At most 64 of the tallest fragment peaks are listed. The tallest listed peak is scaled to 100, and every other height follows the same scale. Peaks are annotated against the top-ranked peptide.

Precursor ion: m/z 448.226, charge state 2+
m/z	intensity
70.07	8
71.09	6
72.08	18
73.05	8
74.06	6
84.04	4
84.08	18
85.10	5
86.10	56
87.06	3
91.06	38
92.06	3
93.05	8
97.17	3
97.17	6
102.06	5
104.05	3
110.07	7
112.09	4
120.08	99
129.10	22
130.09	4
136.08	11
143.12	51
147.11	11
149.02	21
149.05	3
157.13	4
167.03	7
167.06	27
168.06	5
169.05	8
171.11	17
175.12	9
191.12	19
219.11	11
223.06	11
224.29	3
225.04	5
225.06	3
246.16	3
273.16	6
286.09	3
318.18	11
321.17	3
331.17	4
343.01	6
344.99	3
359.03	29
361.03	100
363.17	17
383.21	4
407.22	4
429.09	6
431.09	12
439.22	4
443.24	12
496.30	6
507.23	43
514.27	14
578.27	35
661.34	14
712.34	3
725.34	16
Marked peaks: y1 175.12 | y4 507.23 | y5 578.27 | y6 725.34 | y6++ 363.17 | b2 171.11 | b3 318.18 | y4-CH4SO 443.24 | y5-CH4SO 514.27 | y6-CH4SO 661.34 | y6-CH4SO++ 331.17 | a2 143.12 | prec-H2O++ 439.22 | Q-NH3 immonium 84.04 | L/I immonium 86.10 | M immonium 104.05 | R-NH3 immonium 112.09 | F immonium 120.08
ID: GLFAGM[Oxidation]QR
Confidence: 95%
Not ruled out: none
Calculated monoisotopic mass: 894.4382 Da
Share of listed intensity explained: 45%
Cleavages seen: 4 of 7
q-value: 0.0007
Protein's organism: Drosophila melanogaster
Measured neutral mass: 894.437 Da
Residues the ladder does not order: G1-L2, G5-Q7

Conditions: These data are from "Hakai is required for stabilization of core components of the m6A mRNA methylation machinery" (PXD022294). The sample was sourced from Drosophila melanogaster. The enzyme used for digestion was trypsin. Instrument: Q Exactive Plus (fragmentation by HCD).